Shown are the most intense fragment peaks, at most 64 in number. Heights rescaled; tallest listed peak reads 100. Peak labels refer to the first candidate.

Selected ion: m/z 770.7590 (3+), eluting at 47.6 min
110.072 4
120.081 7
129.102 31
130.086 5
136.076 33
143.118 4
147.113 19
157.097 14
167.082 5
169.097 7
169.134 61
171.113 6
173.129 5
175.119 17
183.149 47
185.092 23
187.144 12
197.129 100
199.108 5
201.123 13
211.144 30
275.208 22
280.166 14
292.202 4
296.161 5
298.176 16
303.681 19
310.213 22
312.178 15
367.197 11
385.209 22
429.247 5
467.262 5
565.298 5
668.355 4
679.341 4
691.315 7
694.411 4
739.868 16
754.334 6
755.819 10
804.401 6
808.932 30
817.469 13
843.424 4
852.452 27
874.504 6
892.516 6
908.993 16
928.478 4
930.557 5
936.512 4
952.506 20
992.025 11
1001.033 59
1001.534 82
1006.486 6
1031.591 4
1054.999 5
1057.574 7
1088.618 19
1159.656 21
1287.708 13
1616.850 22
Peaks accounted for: 147.113: y1 | 275.208: y2 | 817.469: y6 | 930.557: y7 | 1031.591: y8 | 1088.618: y9 | 1159.656: y10 | 1287.708: y11 | 1616.850: y14 | 808.932: y14++ | 852.452: y15++ | 908.993: y16++ | 952.506: y17++ | 1001.033: y18++ | 1057.574: y19++ | 197.129: b2 | 310.213: b3 | 694.411: b7 | 892.516: b9 | 129.102: y1-H2O | 130.086: y1-NH3 | 992.025: y18-H2O++ | 292.202: b3-H2O | 874.504: b9-H2O | 169.134: a2 | 157.097: PS-CO internal | 167.082: PS-H2O internal | 171.113: PT-CO internal | 173.129: SL-CO internal | 183.149: PL-CO internal | 185.092: PS internal | 199.108: PT internal | 201.123: SL internal | 211.144: PL internal | 280.166: LPS-H2O internal | 298.176: LPS internal | 385.209: PSLS internal | 1001.534: y18++ isotope
Assignment: VPLPSLSPTMQAGTIARWEKK (99%)
PTMs: none
Formula: C104H172N28O29S
Precursor error: -0.6 ppm
Organism: Homo sapiens
Neutral mass: 2309.255 Da

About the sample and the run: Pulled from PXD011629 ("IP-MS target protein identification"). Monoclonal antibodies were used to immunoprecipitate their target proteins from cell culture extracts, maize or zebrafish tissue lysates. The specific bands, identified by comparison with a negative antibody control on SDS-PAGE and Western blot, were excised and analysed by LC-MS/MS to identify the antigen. Sample details: material: SDS-PAGE gel band of immunoprecipitate; treatment: immunoprecipitation with monoclonal antibody; extract: antibody pull-down, in-gel digest. Cleaved with trypsin. Tandem mass spectra were obtained by HCD.